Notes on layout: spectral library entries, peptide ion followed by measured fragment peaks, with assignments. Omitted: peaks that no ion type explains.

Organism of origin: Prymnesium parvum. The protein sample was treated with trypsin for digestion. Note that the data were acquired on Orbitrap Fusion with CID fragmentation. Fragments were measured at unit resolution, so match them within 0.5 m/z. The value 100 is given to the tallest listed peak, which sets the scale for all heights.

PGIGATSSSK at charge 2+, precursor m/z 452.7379
[
[637.37, 100] (y(7));
[444.22, 56] (parent-H2O^2+);
[155.11, 46] (b(2));
[750.47, 39] (y(8));
[807.48, 37] (y(9));
[638.31, 26] (y(7) 13C);
[268.13, 25] (b(3));
[509.29, 17] (y(5));
[580.32, 17] (y(6));
[751.44, 13] (y(8) 13C);
[240.17, 13] (a(3));
[396.16, 12] (b(5));
[325.19, 8] (b(4));
[408.20, 6] (y(4));
[368.23, 5] (a(5));
[584.26, 5] (b(7));
[147.13, 5] (y(1));
[581.28, 4] (y(6) 13C);
[510.24, 3] (y(5) 13C);
[479.22, 3] (b(6)-H2O);
[397.24, 3] (b(5) 13C)
]
How sure: 0.99

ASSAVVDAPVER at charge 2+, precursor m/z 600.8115
[
[785.49, 100] (y(7));
[686.40, 71] (y(6));
[416.23, 62] (b(5));
[500.32, 53] (y(4));
[515.32, 43] (b(6));
[786.50, 41] (y(7) 13C);
[701.35, 33] (b(8));
[571.36, 32] (y(5));
[630.33, 23] (b(7));
[687.39, 22] (y(6) 13C);
[884.48, 20] (y(8));
[591.84, 19] (parent-H2O^2+);
[398.24, 18] (b(5)-H2O);
[497.26, 13] (b(6)-H2O);
[299.19, 11] (b(4)-H2O);
[388.23, 11] (a(5));
[516.32, 10] (b(6) 13C);
[512.77, 10] (y(10)-H2O^2+);
[317.18, 10] (b(4));
[572.33, 9] (y(5) 13C);
[417.23, 9] (b(5) 13C);
[885.42, 9] (y(8) 13C);
[702.35, 8] (b(8) 13C);
[683.34, 8] (b(8)-H2O);
[631.38, 5] (b(7) 13C);
[487.27, 5] (a(6));
[228.13, 5] (b(3)-H2O);
[521.76, 4] (y(10)^2+);
[1026.55, 3] (b(11));
[955.53, 3] (y(9));
[612.31, 3] (b(7)-H2O);
[498.25, 2] (b(6)-H2O 13C)
]
How sure: 0.99

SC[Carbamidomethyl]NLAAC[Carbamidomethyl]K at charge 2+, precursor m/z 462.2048
[
[676.38, 100] (y(6));
[248.09, 69] (b(2));
[449.28, 60] (y(4));
[677.33, 39] (y(6) 13C);
[378.21, 39] (y(3));
[544.35, 25] (y(5)-H2O);
[475.17, 24] (b(4));
[307.15, 23] (y(2));
[562.32, 20] (y(5));
[453.21, 20] (parent-H2O^2+);
[546.26, 16] (b(5));
[450.22, 13] (y(4) 13C);
[362.12, 12] (b(3));
[147.18, 11] (y(1));
[447.27, 10] (a(4));
[563.27, 9] (y(5) 13C);
[418.71, 8] (y(7)^2+);
[777.27, 8] (b(7));
[220.09, 7] (a(2));
[617.31, 6] (b(6));
[476.18, 6] (b(4) 13C);
[600.36, 6] (b(6)-NH3);
[778.34, 5] (b(7) 13C);
[528.23, 5] (b(5)-H2O);
[363.05, 4] (b(3) 13C);
[344.16, 4] (b(3)-H2O);
[379.20, 4] (y(3) 13C)
]
How sure: 0.99

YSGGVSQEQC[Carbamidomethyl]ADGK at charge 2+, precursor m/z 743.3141
[
[1022.47, 100] (y(9));
[734.37, 33] (parent-H2O^2+);
[807.35, 30] (y(7));
[678.30, 26] (y(6));
[1023.49, 26] (y(9) 13C);
[935.51, 24] (y(8));
[436.26, 23] (a(5));
[550.19, 22] (y(5));
[618.31, 22] (y(12)^2+);
[464.15, 21] (b(5));
[936.60, 18] (y(8) 13C);
[1282.71, 16] (b(12));
[319.01, 14] (y(3));
[1235.50, 13] (y(12));
[1178.43, 10] (y(11));
[533.32, 10] (b(6)-H2O or y(5)-NH3);
[373.22, 9] (y(4)-NH3);
[1096.69, 9] (b(10));
[446.08, 8] (b(5)-H2O);
[468.35, 8] (y(8)^2+);
[660.28, 7] (y(6)-H2O)
]
How sure: 0.99